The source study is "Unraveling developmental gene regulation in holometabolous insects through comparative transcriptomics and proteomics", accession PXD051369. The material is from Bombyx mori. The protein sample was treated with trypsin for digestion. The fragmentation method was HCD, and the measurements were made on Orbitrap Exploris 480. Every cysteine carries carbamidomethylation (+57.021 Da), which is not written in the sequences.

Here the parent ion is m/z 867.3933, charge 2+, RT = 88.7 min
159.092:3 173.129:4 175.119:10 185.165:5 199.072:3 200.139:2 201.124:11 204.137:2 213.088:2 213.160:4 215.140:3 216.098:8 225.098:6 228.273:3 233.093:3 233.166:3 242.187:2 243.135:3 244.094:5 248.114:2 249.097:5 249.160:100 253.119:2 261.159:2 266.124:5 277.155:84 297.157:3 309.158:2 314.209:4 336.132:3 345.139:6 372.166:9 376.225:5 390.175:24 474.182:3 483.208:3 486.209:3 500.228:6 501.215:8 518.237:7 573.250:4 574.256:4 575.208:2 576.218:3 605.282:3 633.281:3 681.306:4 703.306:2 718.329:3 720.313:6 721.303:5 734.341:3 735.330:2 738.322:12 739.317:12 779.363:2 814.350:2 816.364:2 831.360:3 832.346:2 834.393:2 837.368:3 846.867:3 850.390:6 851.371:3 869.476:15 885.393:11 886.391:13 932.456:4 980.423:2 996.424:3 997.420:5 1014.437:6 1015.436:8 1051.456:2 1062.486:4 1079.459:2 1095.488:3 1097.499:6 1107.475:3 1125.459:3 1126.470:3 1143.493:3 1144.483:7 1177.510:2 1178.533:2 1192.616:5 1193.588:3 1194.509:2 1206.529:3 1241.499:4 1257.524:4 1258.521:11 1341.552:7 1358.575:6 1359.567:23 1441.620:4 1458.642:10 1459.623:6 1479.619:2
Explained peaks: VT-CO internal = 173.129, LV-CO internal = 185.165, VT internal = 201.124, LV internal = 213.160, TN internal = 216.098, HS internal = 225.098, NE internal = 244.094, a2 = 249.160, y2 = 253.119, QH internal = 266.124, b2 = 277.155, LVT internal = 314.209, TNE internal = 345.139, y3-H2O = 372.166, b3 = 376.225, y3 = 390.175, TNEE internal = 474.182, GYQH internal = 486.209, y4-H2O = 500.228, y4-NH3 = 501.215, y4 = 518.237, y5 = 681.306, y6-H2O = 720.313, y6-NH3 = 721.303, y6 = 738.322, y7 = 885.393, y8-H2O = 996.424, y8-NH3 = 997.420, y8 = 1014.437, y9-H2O = 1125.459, y9-H2O M+1 = 1126.470, y9 = 1143.493, y10 = 1257.524, y11-NH3 = 1341.552, y11 = 1358.575
Peptide: YLVTNEEFGYQHSF - near certain, 99%
Modified residues: none
Backbone bonds with an ion: 11 of 13
Neutral mass: 1732.772 Da
Cleavage: one end was not made by the enzyme